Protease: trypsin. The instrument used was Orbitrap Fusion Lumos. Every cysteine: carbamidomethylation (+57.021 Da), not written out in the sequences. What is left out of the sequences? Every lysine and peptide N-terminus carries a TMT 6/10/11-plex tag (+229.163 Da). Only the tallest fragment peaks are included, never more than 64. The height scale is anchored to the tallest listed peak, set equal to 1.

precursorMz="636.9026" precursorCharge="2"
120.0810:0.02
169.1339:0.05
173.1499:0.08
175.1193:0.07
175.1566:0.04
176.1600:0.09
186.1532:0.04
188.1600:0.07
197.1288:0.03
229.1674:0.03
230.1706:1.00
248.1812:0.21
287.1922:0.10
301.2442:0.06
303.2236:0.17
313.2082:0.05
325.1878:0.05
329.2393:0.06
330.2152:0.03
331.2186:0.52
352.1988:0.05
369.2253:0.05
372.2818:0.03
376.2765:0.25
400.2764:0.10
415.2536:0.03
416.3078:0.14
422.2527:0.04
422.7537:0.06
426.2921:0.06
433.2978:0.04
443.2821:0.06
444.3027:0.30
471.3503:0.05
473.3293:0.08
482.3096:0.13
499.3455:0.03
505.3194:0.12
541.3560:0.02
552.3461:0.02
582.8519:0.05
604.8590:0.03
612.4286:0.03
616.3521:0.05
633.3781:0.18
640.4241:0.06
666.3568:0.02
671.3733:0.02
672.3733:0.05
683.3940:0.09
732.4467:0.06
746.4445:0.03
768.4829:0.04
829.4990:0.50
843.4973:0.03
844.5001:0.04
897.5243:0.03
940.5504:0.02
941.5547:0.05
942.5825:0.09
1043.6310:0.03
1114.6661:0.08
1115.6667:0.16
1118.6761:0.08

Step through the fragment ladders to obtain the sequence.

The precursor has m/z 636.9026 and charge 2+, which gives a neutral mass of 1271.791 Da.

y ions: C-terminus first, starting mass water plus a proton (19.018):
y1 376.2765: +357.2587 = K(+229.16)
y2 505.3194: +129.0429 = E
y3 633.3781: +128.0587 = Q
y4 732.4467: +99.0686 = V
y5 829.4990: +97.0523 = P
y6 942.5825: +113.0835 = L/I
The last y ion falls 330.22 short of MH+, which corresponds to T with the terminal +229.16

b series, N-terminal end first, starting from the mass of a proton (1.007):
b1 331.2186: +330.2113 = T with the terminal +229.16
b2 444.3027: +113.0841 = L/I
b3 541.3560: +97.0533 = P
b4 640.4241: +99.0681 = V
b5 768.4829: +128.0588 = Q
b6 897.5243: +129.0414 = E
MH+ minus water minus the last b ion: 357.26 = K(+229.16)

The matched peptide reads TLPVQEK and has a calculated mass of 1271.785 Da. The masses do not tell L from I, so that choice is not read from the ladders.

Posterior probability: 0.99
Assigned peaks: 169.1339 PV-CO internal, 197.1288 PV internal, 230.1706 cleaved tag, 303.2236 a1, 325.1878 PVQ internal, 331.2186 b1, 376.2765 y1, 415.2536 y5++, 416.3078 a2, 426.2921 b2-H2O, 444.3027 b2, 505.3194 y2, 541.3560 b3, 612.4286 a4, 616.3521 y3-NH3, 633.3781 y3, 640.4241 b4, 732.4467 y4, 768.4829 b5, 829.4990 y5, 897.5243 b6, 942.5825 y6